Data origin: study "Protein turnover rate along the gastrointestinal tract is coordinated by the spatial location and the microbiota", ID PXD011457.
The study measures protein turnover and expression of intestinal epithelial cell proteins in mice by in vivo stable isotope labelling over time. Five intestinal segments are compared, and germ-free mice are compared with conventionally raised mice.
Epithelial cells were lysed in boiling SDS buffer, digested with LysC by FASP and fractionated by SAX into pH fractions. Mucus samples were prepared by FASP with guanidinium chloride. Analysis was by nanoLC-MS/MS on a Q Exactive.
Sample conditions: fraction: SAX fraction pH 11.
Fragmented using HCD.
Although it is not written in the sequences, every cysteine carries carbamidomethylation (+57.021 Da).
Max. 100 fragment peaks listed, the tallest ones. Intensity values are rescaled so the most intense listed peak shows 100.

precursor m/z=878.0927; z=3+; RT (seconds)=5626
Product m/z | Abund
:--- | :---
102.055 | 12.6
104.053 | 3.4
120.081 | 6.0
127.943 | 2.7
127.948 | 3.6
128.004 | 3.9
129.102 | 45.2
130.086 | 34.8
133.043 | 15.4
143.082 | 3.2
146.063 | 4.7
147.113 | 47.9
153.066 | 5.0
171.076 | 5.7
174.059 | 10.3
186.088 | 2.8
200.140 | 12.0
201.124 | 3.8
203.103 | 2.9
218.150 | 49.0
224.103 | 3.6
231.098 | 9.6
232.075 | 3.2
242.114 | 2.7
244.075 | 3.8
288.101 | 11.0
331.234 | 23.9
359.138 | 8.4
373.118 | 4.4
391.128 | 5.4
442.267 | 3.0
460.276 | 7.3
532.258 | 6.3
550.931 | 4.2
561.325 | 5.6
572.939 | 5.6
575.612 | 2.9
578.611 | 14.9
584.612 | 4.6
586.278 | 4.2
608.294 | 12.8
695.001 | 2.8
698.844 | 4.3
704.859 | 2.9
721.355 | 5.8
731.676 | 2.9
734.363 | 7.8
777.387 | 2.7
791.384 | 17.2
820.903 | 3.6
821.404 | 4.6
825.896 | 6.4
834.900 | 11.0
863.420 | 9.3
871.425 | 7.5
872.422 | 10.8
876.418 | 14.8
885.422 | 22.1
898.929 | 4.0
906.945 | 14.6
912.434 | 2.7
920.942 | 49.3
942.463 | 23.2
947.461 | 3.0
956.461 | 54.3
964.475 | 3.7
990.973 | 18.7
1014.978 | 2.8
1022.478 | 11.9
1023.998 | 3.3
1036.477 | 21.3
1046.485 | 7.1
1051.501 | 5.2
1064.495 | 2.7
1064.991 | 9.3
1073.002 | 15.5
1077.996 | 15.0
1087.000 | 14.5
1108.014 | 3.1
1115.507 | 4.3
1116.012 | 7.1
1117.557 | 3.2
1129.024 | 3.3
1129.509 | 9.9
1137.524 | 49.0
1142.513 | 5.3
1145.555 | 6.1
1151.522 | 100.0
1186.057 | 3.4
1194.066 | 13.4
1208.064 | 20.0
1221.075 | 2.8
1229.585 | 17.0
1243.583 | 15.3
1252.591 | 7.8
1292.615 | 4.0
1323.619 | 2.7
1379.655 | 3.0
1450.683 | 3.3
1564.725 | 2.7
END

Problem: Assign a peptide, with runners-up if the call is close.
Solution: [+42.0106]-MNAARTGYRVFSANSTAACTELAK [0.99]

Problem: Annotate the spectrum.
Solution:
102.055 imm E
104.053 imm M
120.081 imm F
129.102 y1-H2O+
130.086 y1-NH3+
133.043 imm C(cam)
143.082 int AA
146.063 a1+
147.113 y1+
174.059 b1+
186.088 int NA
200.140 y2-H2O+
201.124 y2-NH3+
203.103 int TE-CO
218.150 y2+
231.098 int TE
232.075 int AC
288.101 b2+
331.234 y3+
359.138 b3+
373.118 int CTE-H2O
391.128 int CTE
442.267 y4-H2O+
460.276 y4+
532.258 b9++
561.325 y5+
586.278 b5+
698.844 b12++
721.355 y6+
734.363 b13++
791.384 b14++
825.896 b15-H2O++
834.900 b15++
872.422 p-NH3+++
876.418 b16-H2O++
885.422 b16++
912.434 b17-NH3++
920.942 b17++
956.461 b18++
964.475 y9+
1023.998 y19++
1036.477 b19++
1046.485 b9-NH3+
1051.501 y10+
1077.996 b20-H2O++
1087.000 b20++
1142.513 b21-H2O++
1145.555 b10-NH3+
1151.522 b21++
1208.064 b22++
1243.583 b23++
1292.615 b11-NH3+
1323.619 y13+
1379.655 b12-NH3+
1450.683 b13-NH3+
1564.725 b14-NH3+

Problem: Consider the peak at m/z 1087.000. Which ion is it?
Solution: m/z 1087.000 = b20++; the first 20 residues (MNAARTGYRVFSANSTAACT), charge 2+.

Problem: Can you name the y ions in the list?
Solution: y1, y2, y3, y4, y5, y6, y9, y10, y13 and y19.

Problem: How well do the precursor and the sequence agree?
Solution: Theory gives m/z 878.0917; the error is then +1.1 ppm.